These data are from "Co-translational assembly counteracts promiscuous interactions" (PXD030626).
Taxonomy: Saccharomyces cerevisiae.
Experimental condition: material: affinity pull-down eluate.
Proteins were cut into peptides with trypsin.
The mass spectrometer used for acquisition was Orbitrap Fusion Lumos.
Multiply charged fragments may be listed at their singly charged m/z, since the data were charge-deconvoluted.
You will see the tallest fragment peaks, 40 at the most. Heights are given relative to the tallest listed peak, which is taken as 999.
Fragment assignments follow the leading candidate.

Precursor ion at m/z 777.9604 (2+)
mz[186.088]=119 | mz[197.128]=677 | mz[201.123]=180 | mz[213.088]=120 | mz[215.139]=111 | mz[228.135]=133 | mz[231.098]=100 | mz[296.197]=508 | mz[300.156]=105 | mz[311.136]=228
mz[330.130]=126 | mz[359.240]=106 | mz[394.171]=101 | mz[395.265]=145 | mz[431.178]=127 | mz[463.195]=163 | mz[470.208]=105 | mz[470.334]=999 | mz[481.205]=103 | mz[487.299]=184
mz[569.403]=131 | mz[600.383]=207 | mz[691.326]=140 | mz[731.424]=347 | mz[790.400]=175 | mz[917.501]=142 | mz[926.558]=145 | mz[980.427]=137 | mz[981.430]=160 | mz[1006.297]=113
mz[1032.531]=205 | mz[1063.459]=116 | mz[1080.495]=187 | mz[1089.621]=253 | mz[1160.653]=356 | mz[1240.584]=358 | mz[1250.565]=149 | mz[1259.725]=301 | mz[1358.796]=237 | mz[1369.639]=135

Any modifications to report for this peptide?
No modification to report.

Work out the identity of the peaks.
y4 = 470.334, y5 +V = 569.403, y8 +DEL = 926.558, y9 +Y = 1089.621, y10 +A = 1160.653, y11 +V = 1259.725, y12 +V = 1358.796, b2 +PV = 197.128, b3 +V = 296.197, b4 +V = 395.265

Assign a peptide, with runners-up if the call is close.
PVVVAYDELVPLIK [0.99]

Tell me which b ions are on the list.
b2, b3 and b4.